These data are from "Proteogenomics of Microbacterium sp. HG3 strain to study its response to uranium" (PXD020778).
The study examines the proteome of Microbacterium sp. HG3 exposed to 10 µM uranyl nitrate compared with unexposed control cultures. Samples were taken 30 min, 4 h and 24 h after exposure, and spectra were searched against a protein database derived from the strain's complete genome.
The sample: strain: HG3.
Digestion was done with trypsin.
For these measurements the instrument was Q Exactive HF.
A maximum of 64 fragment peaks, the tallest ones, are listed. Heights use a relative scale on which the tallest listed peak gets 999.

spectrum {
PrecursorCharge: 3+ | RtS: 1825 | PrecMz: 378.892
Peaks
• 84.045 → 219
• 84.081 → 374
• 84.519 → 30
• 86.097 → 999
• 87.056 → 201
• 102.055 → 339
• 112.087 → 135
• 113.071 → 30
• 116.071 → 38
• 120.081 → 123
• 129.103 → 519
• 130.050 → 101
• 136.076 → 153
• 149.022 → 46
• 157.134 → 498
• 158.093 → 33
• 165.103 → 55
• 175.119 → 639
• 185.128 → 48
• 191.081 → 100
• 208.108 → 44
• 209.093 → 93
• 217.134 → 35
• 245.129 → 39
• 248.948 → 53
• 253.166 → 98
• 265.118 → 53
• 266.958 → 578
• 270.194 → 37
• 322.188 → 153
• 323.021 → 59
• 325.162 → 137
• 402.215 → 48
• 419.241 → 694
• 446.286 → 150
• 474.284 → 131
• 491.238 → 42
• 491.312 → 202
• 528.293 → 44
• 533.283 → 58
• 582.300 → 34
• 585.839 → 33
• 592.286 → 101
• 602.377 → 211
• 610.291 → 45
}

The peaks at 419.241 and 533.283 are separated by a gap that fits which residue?
A residue mass of 114.043, that of asparagine (N), matches the observed gap of 114.042.

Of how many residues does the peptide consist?
The peptide has 9 residues.

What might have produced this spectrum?
LRGFKNPFR (90%)

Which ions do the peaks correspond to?
86.097 [immonium L/I] | 419.241 [y3] | 175.119 [y1] | 84.081 [immonium K-NH3] | 602.377 [b5] | 87.056 [immonium N] | 322.188 [y2] | 446.286 [a4] | 112.087 [immonium R-NH3] | 474.284 [b4] | 120.081 [immonium F] | 253.166 [b2-NH3] | 533.283 [y4] | 402.215 [y3-NH3] | 245.129 [internal-PF] | 270.194 [b2] | 217.134 [internal-PF-CO] | 158.093 [y1-NH3]

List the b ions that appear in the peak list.
b2, b4 and b5.

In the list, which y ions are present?
y1, y2, y3 and y4.